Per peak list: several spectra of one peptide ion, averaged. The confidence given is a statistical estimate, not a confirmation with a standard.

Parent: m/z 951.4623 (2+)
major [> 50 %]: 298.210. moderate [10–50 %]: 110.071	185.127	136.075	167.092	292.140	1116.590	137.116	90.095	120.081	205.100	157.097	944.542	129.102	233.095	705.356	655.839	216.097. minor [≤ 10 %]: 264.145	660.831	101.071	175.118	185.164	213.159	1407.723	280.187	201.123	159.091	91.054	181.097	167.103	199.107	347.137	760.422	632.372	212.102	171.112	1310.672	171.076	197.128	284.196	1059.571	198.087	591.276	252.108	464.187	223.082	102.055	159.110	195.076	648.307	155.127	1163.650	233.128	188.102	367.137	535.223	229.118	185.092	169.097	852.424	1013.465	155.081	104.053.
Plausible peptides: {"TMNTPH[+57.0215]GDAITVFDLR[+57.0215]": 0.80, "TMNTPHGD[+57.0215]AITVFDLR[+57.0215]": 0.05}
From protein: S-ribosylhomocysteine lyase (luxS, P45578)
Annotation for the leading candidate:
m/z 104.053: immonium M
m/z 110.071: immonium H
m/z 120.081: immonium F
m/z 205.100: a2
m/z 233.095: b2
m/z 347.137: b3
m/z 648.307: b12^2+
m/z 1163.650: y10

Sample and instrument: The sample is from Escherichia coli. Which fragmentation method? HCD.